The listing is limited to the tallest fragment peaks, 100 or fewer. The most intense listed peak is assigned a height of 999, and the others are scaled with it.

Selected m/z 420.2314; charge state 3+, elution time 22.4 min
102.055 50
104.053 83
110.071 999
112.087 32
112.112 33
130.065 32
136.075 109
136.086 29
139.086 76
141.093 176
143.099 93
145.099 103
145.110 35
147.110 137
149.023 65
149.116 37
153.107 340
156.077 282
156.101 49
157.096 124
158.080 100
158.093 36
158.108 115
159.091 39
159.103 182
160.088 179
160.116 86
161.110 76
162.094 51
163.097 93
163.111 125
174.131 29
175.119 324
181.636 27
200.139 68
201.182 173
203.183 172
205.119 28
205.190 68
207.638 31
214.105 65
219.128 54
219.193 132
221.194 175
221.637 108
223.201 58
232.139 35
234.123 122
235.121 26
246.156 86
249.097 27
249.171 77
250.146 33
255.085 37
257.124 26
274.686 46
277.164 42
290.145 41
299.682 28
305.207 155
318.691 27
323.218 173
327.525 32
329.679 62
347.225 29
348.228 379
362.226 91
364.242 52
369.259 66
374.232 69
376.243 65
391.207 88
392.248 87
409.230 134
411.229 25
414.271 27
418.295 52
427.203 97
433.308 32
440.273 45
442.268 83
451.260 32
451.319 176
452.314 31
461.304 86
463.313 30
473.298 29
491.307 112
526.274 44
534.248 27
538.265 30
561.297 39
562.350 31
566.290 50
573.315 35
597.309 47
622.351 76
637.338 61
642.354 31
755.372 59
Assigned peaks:
102.055,E immonium
104.053,M immonium
110.071,H immonium
112.087,R-NH3 immonium
158.093,y1-NH3
175.119,y1
205.119,y3++
392.248,b1
409.230,y3
463.313,a2
473.298,b2-H2O
491.307,b2
538.265,y4
622.351,b3
637.338,y5
Best hit: (itraq8)-SVMVEPHR 98%
Modified residues: an iTRAQ 8-plex tag on the N-terminus | Molecular formula: C47[13C]7H91N16[15N]O15S | Mass error: -6.6 ppm | Share of listed intensity explained: 23% | Cleavages seen: 6 of 7 | From protein: rRNA 2'-O-methyltransferase fibrillarin (C7M84_011161, A0A3R7Q7K5) | Organism: Penaeus vannamei

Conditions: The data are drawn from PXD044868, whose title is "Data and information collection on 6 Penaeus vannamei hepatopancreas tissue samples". The sample is from Penaeus vannamei. Sample conditions: material: hepatopancreas; treatment: white spot syndrome virus infection; time: 12 h post infection. Peptides were generated by digestion with trypsin. MS/MS acquired on Q Exactive HF.